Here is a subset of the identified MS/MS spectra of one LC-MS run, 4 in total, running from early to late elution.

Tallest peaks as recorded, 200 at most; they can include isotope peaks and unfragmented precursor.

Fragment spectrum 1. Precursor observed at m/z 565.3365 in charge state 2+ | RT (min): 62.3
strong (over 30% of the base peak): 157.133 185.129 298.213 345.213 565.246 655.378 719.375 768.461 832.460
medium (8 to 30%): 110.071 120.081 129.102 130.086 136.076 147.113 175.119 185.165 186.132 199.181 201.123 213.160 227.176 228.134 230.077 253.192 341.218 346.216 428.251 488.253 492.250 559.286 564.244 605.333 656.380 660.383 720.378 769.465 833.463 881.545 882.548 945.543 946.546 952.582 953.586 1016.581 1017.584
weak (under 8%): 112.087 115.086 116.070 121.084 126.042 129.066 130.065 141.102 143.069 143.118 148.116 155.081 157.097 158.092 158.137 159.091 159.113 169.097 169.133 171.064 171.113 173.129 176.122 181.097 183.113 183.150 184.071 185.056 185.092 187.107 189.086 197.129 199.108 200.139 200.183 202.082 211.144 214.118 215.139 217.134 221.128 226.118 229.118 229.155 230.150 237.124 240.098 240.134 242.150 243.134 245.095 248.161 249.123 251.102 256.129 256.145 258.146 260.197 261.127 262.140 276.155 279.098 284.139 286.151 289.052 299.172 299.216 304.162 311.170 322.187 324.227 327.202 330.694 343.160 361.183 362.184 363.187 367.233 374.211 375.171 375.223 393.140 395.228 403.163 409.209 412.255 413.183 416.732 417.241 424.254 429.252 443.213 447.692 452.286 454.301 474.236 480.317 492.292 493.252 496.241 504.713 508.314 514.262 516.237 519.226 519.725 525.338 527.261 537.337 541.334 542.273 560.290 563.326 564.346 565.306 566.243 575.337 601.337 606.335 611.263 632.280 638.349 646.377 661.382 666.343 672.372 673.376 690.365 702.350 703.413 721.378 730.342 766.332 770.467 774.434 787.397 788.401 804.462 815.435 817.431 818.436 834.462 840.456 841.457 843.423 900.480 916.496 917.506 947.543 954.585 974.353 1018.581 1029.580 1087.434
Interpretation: IALLNLM(ox)PTK (prob. 0.99)
Precursor error: +0.7 ppm
Protein match: Homoserine O-acetyltransferase (metA, A0A857DKD8)
Organism: Dehalobacter restrictus
Fragment ions: [(185.129, "b2"), (157.133, "a2"), (345.213, "y3"), (719.375, "y6"), (832.460, "y7"), (768.461, "y7-CH4SO"), (655.378, "y6-CH4SO"), (298.213, "b3"), (199.181, "LL-CO internal"), (881.545, "y8-CH4SO"), (945.543, "y8"), (147.113, "y1"), (129.102, "y1-H2O"), (952.582, "y9-CH4SO"), (833.463, "y7+i"), (1016.581, "y9"), (492.250, "y4"), (720.378, "y6+i"), (605.333, "y5"), (130.086, "y1-NH3"), (882.548, "y8-CH4SO+i"), (341.218, "LLN internal"), (946.546, "y8+i"), (228.134, "LN internal"), (428.251, "y4-CH4SO"), (1017.584, "y9+i"), (227.176, "LL internal"), (769.465, "y7-CH4SO+i"), (953.586, "y9-CH4SO+i"), (656.380, "y6-CH4SO+i"), (346.216, "y3+i"), (488.253, "LNLM(ox) internal"), (186.132, "b2+i"), (327.202, "y3-H2O"), (199.108, "PT internal"), (375.171, "NLM(ox) internal"), (248.161, "y2"), (541.334, "y5-CH4SO"), (158.137, "a2+i"), (702.350, "y6-NH3"), (454.301, "LLNL internal"), (493.252, "y4+i"), (606.335, "y5+i"), (299.216, "b3+i"), (171.113, "PT-CO internal"), (508.314, "b5-NH3"), (721.378, "y6+2i"), (947.543, "y8+2i"), (200.139, "LN-CO internal"), (834.462, "y7+2i"), (474.236, "y4-H2O"), (412.255, "ALLN internal"), (261.127, "LM(ox) internal"), (815.435, "y7-NH3"), (200.183, "LL-CO internal+i"), (230.150, "y2-H2O"), (525.338, "b5"), (429.252, "y4-CH4SO+i"), (1018.581, "y9+2i"), (416.732, "y7(2+)"), (181.097, "PT-H2O internal"), (245.095, "M(ox)P internal"), (770.467, "y7-CH4SO+2i"), (148.116, "y1+i"), (954.585, "y9-CH4SO+2i")]
Probable co-eluting peptide: NDLDLPWEK (2+, m/z 565.28): b2 230.077, y2 276.155, b3 343.160, y4 559.286, y5 672.372, y6 787.397, y7 900.480

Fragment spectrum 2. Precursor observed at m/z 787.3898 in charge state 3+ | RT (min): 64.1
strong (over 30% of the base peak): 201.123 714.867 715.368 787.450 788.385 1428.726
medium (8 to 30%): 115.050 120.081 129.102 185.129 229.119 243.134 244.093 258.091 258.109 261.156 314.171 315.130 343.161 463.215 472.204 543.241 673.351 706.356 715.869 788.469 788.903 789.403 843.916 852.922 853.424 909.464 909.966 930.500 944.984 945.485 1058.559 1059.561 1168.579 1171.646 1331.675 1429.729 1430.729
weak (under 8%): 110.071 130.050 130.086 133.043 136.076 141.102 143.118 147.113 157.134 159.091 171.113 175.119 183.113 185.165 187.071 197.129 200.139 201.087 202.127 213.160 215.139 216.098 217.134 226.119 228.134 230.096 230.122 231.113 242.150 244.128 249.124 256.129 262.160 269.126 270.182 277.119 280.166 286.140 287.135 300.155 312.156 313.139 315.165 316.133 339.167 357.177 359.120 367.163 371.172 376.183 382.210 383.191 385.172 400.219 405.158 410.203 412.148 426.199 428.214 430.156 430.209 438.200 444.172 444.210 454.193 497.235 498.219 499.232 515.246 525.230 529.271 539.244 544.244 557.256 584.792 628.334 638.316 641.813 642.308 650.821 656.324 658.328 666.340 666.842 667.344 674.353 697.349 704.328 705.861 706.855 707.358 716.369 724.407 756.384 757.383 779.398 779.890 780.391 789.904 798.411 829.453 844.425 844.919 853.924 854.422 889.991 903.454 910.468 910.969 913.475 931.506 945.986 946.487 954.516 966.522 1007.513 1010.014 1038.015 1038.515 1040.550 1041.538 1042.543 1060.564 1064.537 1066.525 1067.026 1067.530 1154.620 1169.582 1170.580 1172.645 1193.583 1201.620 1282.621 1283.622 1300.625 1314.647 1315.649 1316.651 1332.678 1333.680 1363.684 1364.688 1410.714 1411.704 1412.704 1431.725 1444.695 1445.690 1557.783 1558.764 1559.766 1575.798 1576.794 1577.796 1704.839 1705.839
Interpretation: DLGGEALEFPC(cam)IQTRPISDNK (prob. 0.99)
Precursor error: -0.1 ppm
Protein match: uroporphyrinogen-III C-methyltransferase (cobA, A0A857DLD4)
Organism: Dehalobacter restrictus
Fragment ions: [(714.867, "y12(2+)"), (201.123, "a2"), (715.368, "y12(2+)+i"), (1428.726, "y12"), (1429.729, "y12+i"), (261.156, "y2"), (715.869, "y12(2+)+2i"), (229.119, "b2"), (1058.559, "y9"), (244.093, "GGE internal"), (315.130, "GGEA internal"), (852.922, "y14(2+)"), (853.424, "y14(2+)+i"), (909.966, "y15(2+)+i"), (706.356, "y12-NH3(2+)"), (1430.729, "y12+2i"), (314.171, "EAL internal"), (258.091, "PC(cam) internal"), (543.241, "b6"), (909.464, "y15(2+)"), (673.351, "y6"), (243.134, "LE internal"), (945.485, "y16(2+)+i"), (129.102, "y1-H2O"), (1171.646, "y10"), (343.161, "b4"), (185.129, "AL internal"), (930.500, "y8"), (1331.675, "y11"), (843.916, "y14-H2O(2+)"), (472.204, "b5"), (120.081, "Imm-F"), (258.109, "GEA internal"), (944.984, "y16(2+)"), (463.215, "y4"), (1059.561, "y9+i"), (115.050, "GG internal"), (187.071, "GE internal"), (286.140, "b3"), (201.087, "EA internal"), (706.855, "y12-NH3(2+)+i"), (844.425, "y14-H2O(2+)+i"), (249.124, "EF-CO internal"), (157.134, "AL-CO internal"), (716.369, "y12(2+)+3i"), (1067.026, "y19(2+)+i"), (1066.525, "y19(2+)"), (853.924, "y14(2+)+2i"), (1332.678, "y11+i"), (202.127, "a2+i"), (147.113, "y1"), (1575.798, "y13"), (666.340, "y11(2+)"), (779.890, "y13-NH3(2+)"), (525.230, "b6-H2O"), (829.453, "y7"), (1576.794, "y13+i"), (656.324, "b7"), (945.986, "y16(2+)+2i"), (1041.538, "y9-NH3"), (1411.704, "y12-NH3"), (910.468, "y15(2+)+2i"), (444.210, "a5"), (1172.645, "y10+i"), (215.139, "LE-CO internal"), (230.096, "PC(cam)-CO internal"), (666.842, "y11(2+)+i"), (705.861, "y12-H2O(2+)"), (454.193, "b5-H2O"), (1067.530, "y19(2+)+2i"), (931.506, "y8+i"), (130.086, "y1-NH3"), (376.183, "y3"), (244.128, "y2-NH3"), (1431.725, "y12+3i"), (357.177, "LGGE internal"), (499.232, "PC(cam)IQ internal"), (371.172, "PC(cam)I internal"), (515.246, "a6"), (674.353, "y6+i"), (544.244, "b6+i"), (780.391, "y13-NH3(2+)+i"), (756.384, "PC(cam)IQTR internal"), (1412.704, "y12-NH3+i"), (228.134, "LGG internal"), (405.158, "FPC(cam) internal"), (1040.550, "y9-H2O"), (707.358, "y12-NH3(2+)+2i"), (1705.839, "y14+i"), (1333.680, "y11+2i"), (1558.764, "y13-NH3"), (913.475, "y8-NH3"), (1704.839, "y14"), (638.316, "b7-H2O"), (1314.647, "y11-NH3"), (1154.620, "y10-NH3"), (946.487, "y16(2+)+3i"), (277.119, "EF internal"), (910.969, "y15(2+)+3i"), (171.113, "LG internal"), (779.398, "y13-H2O(2+)"), (1060.564, "y9+2i"), (316.133, "GGEA internal+i"), (230.122, "b2+i"), (1577.796, "y13+2i"), (262.160, "y2+i"), (1038.015, "y18(2+)"), (1557.783, "y13-H2O"), (854.422, "y14(2+)+3i"), (1410.714, "y12-H2O"), (143.118, "LG-CO internal"), (133.043, "Imm-C(cam)"), (315.165, "a4"), (242.150, "IQ internal"), (1038.515, "y18(2+)+i"), (628.334, "a7"), (1042.543, "y9-NH3+i"), (667.344, "y11(2+)+2i"), (1559.766, "y13-NH3+i"), (757.383, "PC(cam)IQTR internal+i")]

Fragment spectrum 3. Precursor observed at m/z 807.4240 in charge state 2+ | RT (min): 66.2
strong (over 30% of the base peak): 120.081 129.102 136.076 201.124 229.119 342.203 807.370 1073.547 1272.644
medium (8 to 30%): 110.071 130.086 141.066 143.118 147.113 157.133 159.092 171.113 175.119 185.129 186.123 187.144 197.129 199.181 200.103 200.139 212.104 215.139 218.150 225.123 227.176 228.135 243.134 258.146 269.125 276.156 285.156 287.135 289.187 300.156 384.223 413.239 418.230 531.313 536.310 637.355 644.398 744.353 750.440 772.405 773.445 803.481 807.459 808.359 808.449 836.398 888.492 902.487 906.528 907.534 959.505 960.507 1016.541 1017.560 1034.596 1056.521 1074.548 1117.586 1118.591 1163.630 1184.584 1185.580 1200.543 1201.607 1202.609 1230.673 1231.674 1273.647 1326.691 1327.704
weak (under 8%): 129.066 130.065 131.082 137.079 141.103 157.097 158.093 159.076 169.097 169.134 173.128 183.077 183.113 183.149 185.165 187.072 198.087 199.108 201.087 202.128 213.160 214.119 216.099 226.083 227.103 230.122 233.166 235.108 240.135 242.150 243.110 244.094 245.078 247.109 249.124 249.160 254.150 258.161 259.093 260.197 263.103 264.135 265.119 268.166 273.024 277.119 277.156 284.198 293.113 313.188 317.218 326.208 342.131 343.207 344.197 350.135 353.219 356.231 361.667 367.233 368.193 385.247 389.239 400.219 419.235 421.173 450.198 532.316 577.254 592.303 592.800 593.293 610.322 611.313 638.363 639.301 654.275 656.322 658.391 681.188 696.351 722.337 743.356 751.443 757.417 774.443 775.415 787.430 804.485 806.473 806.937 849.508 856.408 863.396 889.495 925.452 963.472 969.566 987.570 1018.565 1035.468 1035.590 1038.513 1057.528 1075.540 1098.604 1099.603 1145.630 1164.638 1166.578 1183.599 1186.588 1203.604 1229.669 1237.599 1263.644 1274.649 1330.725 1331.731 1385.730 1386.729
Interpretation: DLLAQNGEELLEAAK (prob. 0.99)
Precursor error: +1.6 ppm
Protein match: Homoserine dehydrogenase (GQ588_09135, A0A857DK76)
Organism: Dehalobacter restrictus
Fragment ions: [(229.119, "b2"), (201.124, "a2"), (342.203, "b3"), (1073.547, "y10"), (129.102, "y1-H2O"), (1272.644, "y12"), (959.505, "y9"), (147.113, "y1"), (1184.584, "y11-NH3"), (418.230, "y4"), (1273.647, "y12+i"), (1074.548, "y10+i"), (531.313, "y5"), (289.187, "y3"), (413.239, "b4"), (1201.607, "y11"), (1185.580, "y11-NH3+i"), (130.086, "y1-NH3"), (644.398, "y6"), (773.445, "y7"), (218.150, "y2"), (960.507, "y9+i"), (1202.609, "y11+i"), (200.139, "y2-H2O"), (902.487, "y8"), (1056.521, "y10-NH3"), (592.800, "y11-NH3(2+)"), (230.122, "b2+i"), (592.303, "y11-H2O(2+)"), (343.207, "b3+i"), (313.188, "LAQ internal"), (1385.730, "y13"), (400.219, "y4-H2O"), (1183.599, "y11-H2O"), (1274.649, "y12+2i"), (1186.588, "y11-NH3+2i"), (1386.729, "y13+i"), (385.247, "a4"), (202.128, "a2+i"), (532.316, "y5+i"), (774.443, "y7+i"), (1057.528, "y10-NH3+i"), (419.235, "y4+i"), (1203.604, "y11+2i")]
Probable co-eluting peptide: GTQYEQGVLTFIEK (2+, m/z 806.91): b2 159.076, y2 276.156, b3 287.135, y3 389.239, b4 450.198, y4 536.310, y5 637.355, y6 750.440, y7 849.508, y8 906.528, y9 1034.596, y10 1163.630, y11 1326.691

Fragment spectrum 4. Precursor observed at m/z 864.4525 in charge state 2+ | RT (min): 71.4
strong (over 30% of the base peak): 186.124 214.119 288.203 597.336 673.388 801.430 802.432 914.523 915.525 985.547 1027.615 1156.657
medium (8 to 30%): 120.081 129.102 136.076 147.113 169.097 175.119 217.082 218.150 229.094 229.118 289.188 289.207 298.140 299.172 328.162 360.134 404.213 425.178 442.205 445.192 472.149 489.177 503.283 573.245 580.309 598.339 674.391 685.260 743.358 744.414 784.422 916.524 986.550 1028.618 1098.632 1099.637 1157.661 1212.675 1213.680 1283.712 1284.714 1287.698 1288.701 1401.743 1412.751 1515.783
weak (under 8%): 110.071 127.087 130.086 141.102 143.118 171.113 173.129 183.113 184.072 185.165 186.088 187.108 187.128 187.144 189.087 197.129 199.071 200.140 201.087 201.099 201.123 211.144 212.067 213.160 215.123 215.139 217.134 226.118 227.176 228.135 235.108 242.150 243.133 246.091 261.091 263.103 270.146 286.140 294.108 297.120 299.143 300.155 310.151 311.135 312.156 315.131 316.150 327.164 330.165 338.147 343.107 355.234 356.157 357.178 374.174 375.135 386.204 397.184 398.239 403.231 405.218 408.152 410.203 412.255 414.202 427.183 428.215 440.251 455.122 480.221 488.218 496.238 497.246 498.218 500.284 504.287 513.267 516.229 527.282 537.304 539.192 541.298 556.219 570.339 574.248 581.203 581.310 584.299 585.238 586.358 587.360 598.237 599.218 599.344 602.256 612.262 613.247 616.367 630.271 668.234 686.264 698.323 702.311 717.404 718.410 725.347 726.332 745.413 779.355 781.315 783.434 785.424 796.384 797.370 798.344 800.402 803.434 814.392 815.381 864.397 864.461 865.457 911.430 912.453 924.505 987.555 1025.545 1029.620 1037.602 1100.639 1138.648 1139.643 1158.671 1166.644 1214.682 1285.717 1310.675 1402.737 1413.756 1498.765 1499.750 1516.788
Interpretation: DTVEANLALGFPPDLR (prob. 0.99)
Precursor error: +0.8 ppm
Protein match: Riboflavin biosynthesis protein RibBA (ribBA, A0A857DHS9)
Organism: Dehalobacter restrictus
Fragment ions: [(597.336, "y5"), (801.430, "y7"), (288.203, "y2"), (985.547, "y9"), (802.432, "y7+i"), (598.339, "y5+i"), (986.550, "y9+i"), (298.140, "b3-H2O"), (1212.675, "y11"), (1283.712, "y12"), (743.358, "b7"), (1098.632, "y10"), (175.119, "y1"), (580.309, "y5-NH3"), (1213.680, "y11+i"), (120.081, "Imm-F"), (299.172, "ANL internal"), (229.118, "VE internal"), (445.192, "b4"), (217.082, "b2"), (1284.714, "y12+i"), (289.207, "y2+i"), (1412.751, "y13"), (1099.637, "y10+i"), (201.123, "TV internal"), (228.135, "NL internal"), (516.229, "b5"), (1413.756, "y13+i"), (199.071, "b2-H2O"), (803.434, "y7+2i"), (797.370, "b8-NH3"), (242.150, "ALG internal"), (987.555, "y9+2i"), (498.218, "b5-H2O"), (316.150, "b3"), (315.131, "EAN internal"), (412.255, "NLAL internal"), (726.332, "b7-NH3"), (630.271, "b6"), (428.215, "EANL internal"), (613.247, "b6-NH3"), (171.113, "LG internal"), (300.155, "VEA internal"), (581.310, "y5-NH3+i"), (189.087, "a2"), (1214.682, "y11+2i"), (414.202, "VEAN internal"), (599.344, "y5+2i"), (403.231, "y3"), (814.392, "b8"), (500.284, "y4"), (143.118, "LG-CO internal"), (200.140, "NL-CO internal"), (1285.717, "y12+2i"), (427.183, "b4-H2O"), (297.120, "EAN-H2O internal"), (201.087, "EA internal"), (173.129, "TV-CO internal"), (725.347, "b7-H2O"), (386.204, "y3-NH3"), (186.088, "AN internal"), (299.143, "b3-H2O+i"), (612.262, "b6-H2O"), (796.384, "b8-H2O"), (183.113, "TV-H2O internal"), (312.156, "TVE-H2O internal"), (355.234, "LALG internal"), (1100.639, "y10+2i"), (330.165, "TVE internal")]

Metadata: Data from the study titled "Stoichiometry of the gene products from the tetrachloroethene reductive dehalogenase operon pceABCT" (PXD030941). Sample: Dehalobacter restrictus. Protease: trypsin. The peptide ions were fragmented by HCD; the mass spectrometer was Orbitrap Exploris 480.